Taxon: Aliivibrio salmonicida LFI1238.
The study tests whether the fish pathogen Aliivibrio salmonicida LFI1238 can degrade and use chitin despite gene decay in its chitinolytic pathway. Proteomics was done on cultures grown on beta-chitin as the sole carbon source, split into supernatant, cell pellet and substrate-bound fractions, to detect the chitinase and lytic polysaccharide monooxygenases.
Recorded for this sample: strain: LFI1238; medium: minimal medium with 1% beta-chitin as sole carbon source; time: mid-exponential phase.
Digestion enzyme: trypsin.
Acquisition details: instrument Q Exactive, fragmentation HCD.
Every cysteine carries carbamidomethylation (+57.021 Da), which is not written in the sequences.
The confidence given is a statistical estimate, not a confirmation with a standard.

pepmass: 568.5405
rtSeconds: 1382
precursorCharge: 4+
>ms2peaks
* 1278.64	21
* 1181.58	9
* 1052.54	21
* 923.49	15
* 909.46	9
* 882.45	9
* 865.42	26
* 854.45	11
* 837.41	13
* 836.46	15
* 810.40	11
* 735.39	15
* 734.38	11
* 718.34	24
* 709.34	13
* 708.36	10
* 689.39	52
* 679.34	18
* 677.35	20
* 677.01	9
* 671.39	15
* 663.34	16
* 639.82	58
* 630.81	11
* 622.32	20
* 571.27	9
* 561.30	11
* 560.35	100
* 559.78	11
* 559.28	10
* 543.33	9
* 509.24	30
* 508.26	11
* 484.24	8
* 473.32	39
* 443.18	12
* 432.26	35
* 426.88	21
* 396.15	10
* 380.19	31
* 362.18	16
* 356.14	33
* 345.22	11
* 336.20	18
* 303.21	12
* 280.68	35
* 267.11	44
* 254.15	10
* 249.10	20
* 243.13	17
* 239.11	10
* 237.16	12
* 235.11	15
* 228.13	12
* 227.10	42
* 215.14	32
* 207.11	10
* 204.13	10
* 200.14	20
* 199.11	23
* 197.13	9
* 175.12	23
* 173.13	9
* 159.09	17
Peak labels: y5 (560.35) | y11^2 (639.82) | y6 (689.39) | internal EH (267.11) | internal PE (227.10) | y4 (473.32) | y5^2 (280.68) | internal PEE (356.14) | a2 (215.14) | b3 (380.19) | b4 (509.24) | b7 (865.42) | b12^2 (718.34) | internal PE-CO (199.11) | y11^3 (426.88) | y9 (1052.54) | y11 (1278.64) | internal EH-H2O (249.10) | b5 (622.32) | y3-NH3^2 (200.14) | y17^3+i (677.35) | b6 (679.34) | y6-H2O^2 (336.20) | b2 (243.13) | immonium W (159.09) | b3-H2O (362.18) | y8 (923.49) | internal SF (235.11) | y7 (836.46) | y6-H2O (671.39) | b12-H2O^2 (709.34) | y2 (303.21) | y4^2 (237.16) | internal PEES (443.18) | y11-H2O^2 (630.81) | internal SF-CO (207.11) | internal EHE (396.15) | internal EH-CO (239.11) | y10 (1181.58) | y5-NH3 (543.33) | y17^3 (677.01) | b14^3 (571.27) | internal KPEE (484.24)
Leading candidate: IEHELGWKPEESFESGIRK
Match confidence: confident
Chemical formula: C102H155N27O32 | Monoisotopic mass: 2270.1331 Da | Backbone bonds with an ion: 15 of 18 | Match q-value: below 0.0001 | From protein: dTDP-glucose 4,6-dehydratase (rmlB, B6EPD7) | Measured neutral mass: 2270.133 Da | Order not shown by the fragments: I1-E2, G16-I17, R18-K19